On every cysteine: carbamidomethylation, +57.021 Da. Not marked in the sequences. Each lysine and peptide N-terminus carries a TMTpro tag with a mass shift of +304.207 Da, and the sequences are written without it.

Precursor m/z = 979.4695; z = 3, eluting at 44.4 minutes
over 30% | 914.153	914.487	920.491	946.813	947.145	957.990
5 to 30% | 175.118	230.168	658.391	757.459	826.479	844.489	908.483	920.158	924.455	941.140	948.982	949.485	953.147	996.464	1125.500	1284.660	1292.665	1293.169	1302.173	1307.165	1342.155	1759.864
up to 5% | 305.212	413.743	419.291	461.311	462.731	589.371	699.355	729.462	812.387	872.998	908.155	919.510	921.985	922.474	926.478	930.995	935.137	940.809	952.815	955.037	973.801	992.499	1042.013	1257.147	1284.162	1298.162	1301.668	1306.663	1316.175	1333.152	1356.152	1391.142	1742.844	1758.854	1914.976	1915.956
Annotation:
m/z 175.118: y(1)
m/z 305.212: intact tag
m/z 461.311: b(1)
m/z 462.731: b(5)-H3PO4 2+
m/z 589.371: b(2)
m/z 658.391: b(3)-H3PO4
m/z 757.459: b(4)-H3PO4
m/z 812.387: y(7)
m/z 919.510: internal PPYKE
m/z 921.985: b(10)-H3PO4 2+
m/z 924.455: b(5)-H3PO4
m/z 946.813: precursor-H3PO4 3+
m/z 947.145: precursor-H3PO4 3+ isotope
m/z 948.982: y(14)-H2O 2+
m/z 949.485: y(14)-NH3 2+
m/z 957.990: y(14) 2+
m/z 973.801: precursor-NH3 3+
m/z 992.499: y(15)-H3PO4 2+
m/z 996.464: y(9)
m/z 1125.500: y(10)
m/z 1914.976: y(14)
Leading candidate: RQS[Phospho]VS[Phospho]PPYKEPSAYQSSTR
Probability: 99%
Modifications: phosphorylation on S3 and phosphorylation on S5; Formula: C109[13C]14H198N30[15N]4O44P2; Calculated mass: 2935.4127 Da; Cleavages seen: 7 of 18; Measured neutral mass: 2935.387 Da

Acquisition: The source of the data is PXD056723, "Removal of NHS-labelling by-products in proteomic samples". Species in the dataset: Homo sapiens and Bos taurus. Experimental condition: strain: Expi293; material: cell line tryptic peptides; treatment: pooled quench conditions; extract: phosphopeptide enriched (Zr IMAC); pooled channels: Tris, hydroxylamine, methylamine quench. The peptides result from digestion with trypsin. MS2 spectra: HCD, acquired on Orbitrap Ascend.